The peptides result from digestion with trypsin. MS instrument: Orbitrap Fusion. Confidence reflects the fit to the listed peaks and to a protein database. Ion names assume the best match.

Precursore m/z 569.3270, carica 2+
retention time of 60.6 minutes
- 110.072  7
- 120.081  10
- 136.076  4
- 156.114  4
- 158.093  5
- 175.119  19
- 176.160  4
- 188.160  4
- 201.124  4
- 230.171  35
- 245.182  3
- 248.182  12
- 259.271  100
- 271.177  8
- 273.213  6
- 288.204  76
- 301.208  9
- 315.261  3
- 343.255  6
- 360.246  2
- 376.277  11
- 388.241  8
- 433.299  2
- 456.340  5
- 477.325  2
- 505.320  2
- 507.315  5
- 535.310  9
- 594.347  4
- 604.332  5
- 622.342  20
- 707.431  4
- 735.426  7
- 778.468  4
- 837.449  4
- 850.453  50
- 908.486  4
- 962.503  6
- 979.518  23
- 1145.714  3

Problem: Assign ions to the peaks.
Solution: 175.12 y1, 288.20 y2, 837.45 y7, 301.21 b1, 388.24 b2, 535.31 b3, 622.34 b4, 735.43 b5, 850.45 b6, 158.09 y1-NH3, 271.18 y2-NH3, 604.33 b4-H2O, 273.21 a1, 360.25 a2, 507.32 a3, 594.35 a4, 707.43 a5, 201.12 SL internal, 120.08 immonium F, 230.17 whole tag

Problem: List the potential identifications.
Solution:
  (tmt)-ASFSLDLR (secure, 99%)

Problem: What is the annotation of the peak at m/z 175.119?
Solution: The annotation at m/z 175.119 is y1, which stands for the last residue (R), charge 1+.